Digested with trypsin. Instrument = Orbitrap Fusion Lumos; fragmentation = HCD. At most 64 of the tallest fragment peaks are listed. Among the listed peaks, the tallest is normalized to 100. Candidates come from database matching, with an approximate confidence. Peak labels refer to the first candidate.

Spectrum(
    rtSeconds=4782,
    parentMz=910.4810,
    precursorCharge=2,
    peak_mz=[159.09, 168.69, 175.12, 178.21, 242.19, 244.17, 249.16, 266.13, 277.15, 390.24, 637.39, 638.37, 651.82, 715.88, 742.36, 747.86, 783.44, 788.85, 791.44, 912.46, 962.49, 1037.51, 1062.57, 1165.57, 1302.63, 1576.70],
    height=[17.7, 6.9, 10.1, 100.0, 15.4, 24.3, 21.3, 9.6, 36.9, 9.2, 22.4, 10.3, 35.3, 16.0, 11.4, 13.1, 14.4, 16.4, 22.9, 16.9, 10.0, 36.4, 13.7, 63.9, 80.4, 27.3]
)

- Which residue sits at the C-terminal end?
  Arginine, R.

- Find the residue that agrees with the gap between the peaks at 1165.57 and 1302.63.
  The observed gap, 137.06, agrees with the residue mass of histidine (H), 137.06.

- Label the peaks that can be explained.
  175.12 is y1; 242.19 is internal LK; 249.16 is a2; 266.13 is internal HQ; 277.15 is b2; 390.24 is b3; 637.39 is b5-H2O; 638.37 is b5-NH3; 651.82 is y11++; 715.88 is y12++; 783.44 is b6; 791.44 is y7; 1037.51 is y9; 1165.57 is y10; 1302.63 is y11

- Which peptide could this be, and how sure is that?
  LYLKHQMDLMATLSR
Estimated confidence: 0.99

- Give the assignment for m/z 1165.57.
  Peak m/z 1165.57 -> y10: the last 10 residues (QMDLMATLSR), charge 1+.

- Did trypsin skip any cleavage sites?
  Number missed: 1, directly after K4.

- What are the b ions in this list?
  b2, b3 and b6.

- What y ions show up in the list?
  y1, y7, y9, y10, y11 and y12.